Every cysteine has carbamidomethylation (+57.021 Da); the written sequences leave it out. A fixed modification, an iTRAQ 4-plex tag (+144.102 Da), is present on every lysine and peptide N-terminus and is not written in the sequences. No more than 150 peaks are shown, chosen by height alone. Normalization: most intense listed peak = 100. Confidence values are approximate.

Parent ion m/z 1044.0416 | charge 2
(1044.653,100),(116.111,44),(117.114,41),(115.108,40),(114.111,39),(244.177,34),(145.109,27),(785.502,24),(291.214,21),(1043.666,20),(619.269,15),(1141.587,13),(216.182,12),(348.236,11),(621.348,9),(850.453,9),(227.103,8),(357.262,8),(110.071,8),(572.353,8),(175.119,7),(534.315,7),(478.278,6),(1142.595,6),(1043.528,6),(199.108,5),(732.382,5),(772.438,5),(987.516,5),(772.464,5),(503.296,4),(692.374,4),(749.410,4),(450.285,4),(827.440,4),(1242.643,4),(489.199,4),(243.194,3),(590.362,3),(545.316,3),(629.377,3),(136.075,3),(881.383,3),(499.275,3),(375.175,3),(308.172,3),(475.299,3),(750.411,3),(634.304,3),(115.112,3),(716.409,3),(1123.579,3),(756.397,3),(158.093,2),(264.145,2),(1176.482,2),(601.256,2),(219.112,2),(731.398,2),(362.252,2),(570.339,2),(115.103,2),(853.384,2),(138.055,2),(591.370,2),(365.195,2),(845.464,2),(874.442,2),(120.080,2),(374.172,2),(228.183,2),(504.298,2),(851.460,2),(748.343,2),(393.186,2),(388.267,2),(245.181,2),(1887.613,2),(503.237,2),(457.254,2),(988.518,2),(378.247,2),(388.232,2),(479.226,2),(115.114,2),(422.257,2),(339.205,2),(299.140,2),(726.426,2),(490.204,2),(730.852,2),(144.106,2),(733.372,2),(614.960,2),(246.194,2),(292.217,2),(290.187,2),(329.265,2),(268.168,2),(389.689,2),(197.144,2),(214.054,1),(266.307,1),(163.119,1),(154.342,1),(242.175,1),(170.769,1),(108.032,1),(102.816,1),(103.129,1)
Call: VIPEFDTPGHTQSWGK
ID confidence: almost certain
Other possibilities: nothing close
Modified residues: only the fixed ones | Formula: C90[13C]6H143N23[15N]2O27 | Intensity explained: 55% | Bond coverage: 11 of 15 | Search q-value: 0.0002 | From protein: Beta-hexosaminidase subunit beta (Hexb, P20060) | Location: 264-279 | Organism: Mus musculus | Order not shown by the fragments: P3-D6, P8-G9
Ion assignments: 291.214 (y1 +K), 348.236 (y2 +G), 534.315 (y3 +W), 621.348 (y4 +S), 749.410 (y5 +Q), 850.453 (y6 +T), 987.516 (y7 +H), 1141.587 (y9 +PG), 1242.643 (y10 +T), 244.177 (b1 +V), 357.262 (b2 +I), 845.464 (b6), 731.398 (y5-H2O), 732.382 (y5-NH3), 1123.579 (y9-H2O), 827.440 (b6-H2O), 216.182 (a1), 329.265 (a2), 199.108 (internal TP), 227.103 (internal PE), 374.172 (internal PEF), 393.186 (internal TPGH), 489.199 (internal PEFD), 110.071 (Imm-H), 120.080 (Imm-F), 145.109 (cleaved tag), 114.111 (reporter), 115.103 (reporter), 115.108 (reporter), 115.112 (reporter), 115.114 (reporter), 116.111 (reporter), 117.114 (reporter), 245.181 (b1 isotope), 292.217 (y1 isotope), 490.204 (internal PEFD isotope), 750.411 (y5 isotope), 851.460 (y6 isotope), 988.518 (y7 isotope), 1142.595 (y9 isotope)

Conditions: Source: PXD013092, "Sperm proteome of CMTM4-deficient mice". Sample source (organism): Mus musculus. Sample details: material: sperm; itraq mix: Cmtm4 knockout and wild type. Digest: trypsin. The spectra were recorded on Q Exactive.